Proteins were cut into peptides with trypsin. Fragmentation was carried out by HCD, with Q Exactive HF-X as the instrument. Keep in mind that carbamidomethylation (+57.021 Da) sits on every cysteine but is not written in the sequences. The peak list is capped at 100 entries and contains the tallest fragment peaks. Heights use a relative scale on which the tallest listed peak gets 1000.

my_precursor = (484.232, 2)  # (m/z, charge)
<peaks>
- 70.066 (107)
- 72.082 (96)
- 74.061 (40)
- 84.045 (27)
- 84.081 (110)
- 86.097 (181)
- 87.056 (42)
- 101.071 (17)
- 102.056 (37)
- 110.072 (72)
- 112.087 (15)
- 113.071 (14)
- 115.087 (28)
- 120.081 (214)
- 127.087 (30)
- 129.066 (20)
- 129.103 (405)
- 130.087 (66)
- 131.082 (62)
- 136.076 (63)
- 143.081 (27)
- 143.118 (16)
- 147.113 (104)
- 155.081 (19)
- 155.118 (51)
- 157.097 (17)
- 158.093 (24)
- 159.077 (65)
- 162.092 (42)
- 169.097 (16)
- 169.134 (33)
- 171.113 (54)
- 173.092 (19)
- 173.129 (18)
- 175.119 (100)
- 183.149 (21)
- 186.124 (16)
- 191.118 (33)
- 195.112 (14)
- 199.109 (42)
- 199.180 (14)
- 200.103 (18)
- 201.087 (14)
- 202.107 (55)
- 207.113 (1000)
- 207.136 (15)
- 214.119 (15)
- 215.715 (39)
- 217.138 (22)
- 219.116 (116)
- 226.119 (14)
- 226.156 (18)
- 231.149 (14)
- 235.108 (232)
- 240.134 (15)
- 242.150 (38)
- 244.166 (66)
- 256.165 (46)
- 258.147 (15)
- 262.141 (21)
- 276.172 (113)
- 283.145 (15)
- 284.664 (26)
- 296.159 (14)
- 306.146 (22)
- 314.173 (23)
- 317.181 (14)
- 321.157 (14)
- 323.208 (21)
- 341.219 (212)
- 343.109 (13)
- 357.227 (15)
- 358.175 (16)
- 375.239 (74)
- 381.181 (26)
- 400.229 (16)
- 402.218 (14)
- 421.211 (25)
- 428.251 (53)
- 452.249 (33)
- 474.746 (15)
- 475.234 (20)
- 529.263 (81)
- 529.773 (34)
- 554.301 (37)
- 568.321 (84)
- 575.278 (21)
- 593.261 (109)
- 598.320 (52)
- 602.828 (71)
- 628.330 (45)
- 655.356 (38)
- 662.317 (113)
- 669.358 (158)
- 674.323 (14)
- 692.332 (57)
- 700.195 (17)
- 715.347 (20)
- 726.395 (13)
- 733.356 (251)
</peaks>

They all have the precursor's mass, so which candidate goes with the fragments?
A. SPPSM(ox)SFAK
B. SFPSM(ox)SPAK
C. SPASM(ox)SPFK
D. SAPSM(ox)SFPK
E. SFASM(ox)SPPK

E. Ion types: b and y; matched: 2 for A, 3 for B, 1 for C, 3 for D and 8 for E.

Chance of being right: 0.99
Interpreted peaks: 147.113 [y1], 244.166 [y2], 341.219 [y3], 428.251 [y4], 662.317 [y6], 733.356 [y7], 235.108 [b2], 306.146 [b3], 129.103 [y1-H2O], 130.087 [y1-NH3], 226.156 [y2-H2O], 323.208 [y3-H2O], 598.320 [y6-CH4SO], 669.358 [y7-CH4SO], 715.347 [y7-H2O], 358.175 [y7-H2O++], 207.113 [a2], 131.082 [int(AS-CO)], 159.077 [int(AS)], 195.112 [int(PP)], 70.066 [immonium P], 84.081 [immonium K-NH3], 120.081 [immonium F]